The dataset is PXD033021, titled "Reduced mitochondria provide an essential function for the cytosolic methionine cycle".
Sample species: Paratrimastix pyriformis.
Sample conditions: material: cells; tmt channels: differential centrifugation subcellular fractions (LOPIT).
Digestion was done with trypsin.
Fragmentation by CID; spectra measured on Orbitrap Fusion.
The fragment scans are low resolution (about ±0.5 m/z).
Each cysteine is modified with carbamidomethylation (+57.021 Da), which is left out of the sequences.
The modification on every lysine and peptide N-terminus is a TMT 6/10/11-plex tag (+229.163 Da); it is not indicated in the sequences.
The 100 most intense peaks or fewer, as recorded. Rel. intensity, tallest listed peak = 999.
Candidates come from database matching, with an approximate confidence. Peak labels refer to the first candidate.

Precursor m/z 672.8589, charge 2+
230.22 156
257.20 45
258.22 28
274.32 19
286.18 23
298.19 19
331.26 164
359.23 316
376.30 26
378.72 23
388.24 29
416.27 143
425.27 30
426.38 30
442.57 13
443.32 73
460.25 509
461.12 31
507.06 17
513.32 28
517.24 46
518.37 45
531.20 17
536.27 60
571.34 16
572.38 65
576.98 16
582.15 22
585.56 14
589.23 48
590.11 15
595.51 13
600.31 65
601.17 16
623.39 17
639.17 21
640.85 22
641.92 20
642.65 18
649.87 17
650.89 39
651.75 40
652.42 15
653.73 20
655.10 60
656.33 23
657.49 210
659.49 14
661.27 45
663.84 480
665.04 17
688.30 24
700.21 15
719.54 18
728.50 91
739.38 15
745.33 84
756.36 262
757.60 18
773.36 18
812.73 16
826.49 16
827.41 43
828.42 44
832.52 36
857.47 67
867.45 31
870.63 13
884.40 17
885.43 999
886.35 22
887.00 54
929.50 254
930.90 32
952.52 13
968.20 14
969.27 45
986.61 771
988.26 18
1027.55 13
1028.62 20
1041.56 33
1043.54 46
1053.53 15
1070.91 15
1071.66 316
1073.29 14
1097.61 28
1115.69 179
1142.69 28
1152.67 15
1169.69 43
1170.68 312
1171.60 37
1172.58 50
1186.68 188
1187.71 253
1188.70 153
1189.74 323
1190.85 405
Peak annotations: 460.25 = y3+, 589.23 = y4+, 688.30 = y5+, 745.33 = y6+, 832.52 = y7+, 929.50 = y8+, 986.61 = y9+, 359.23 = b1+, 416.27 = b2+, 513.32 = b3+, 600.31 = b4+, 657.49 = b5+, 756.36 = b6+, 885.43 = b7+, 1071.66 = b8+, 1170.68 = b9+, 257.20 = y2-NH3+, 443.32 = y3-NH3+, 867.45 = b7-H2O+, 331.26 = a1+, 388.24 = a2+, 857.47 = a7+, 1043.54 = a8+, 728.50 = a6+ or y6-NH3+, 663.84 = p-H2O++, 461.12 = y3+ isotope, 590.11 = y4+ isotope, 601.17 = b4+ isotope, 886.35 = b7+ isotope, 1171.60 = b9+ isotope
Sequences that fit: {"EGPSGVEWVR": 0.99}
Mods: only the fixed ones; Calculated mass: 1343.7037 Da; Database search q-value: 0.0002; Protein match: Microtubule-associated protein (PAPYR_2666, A0ABQ8UT06); Species: Paratrimastix pyriformis; Precursor neutral mass: 1343.703 Da; Stretches of unproven order: none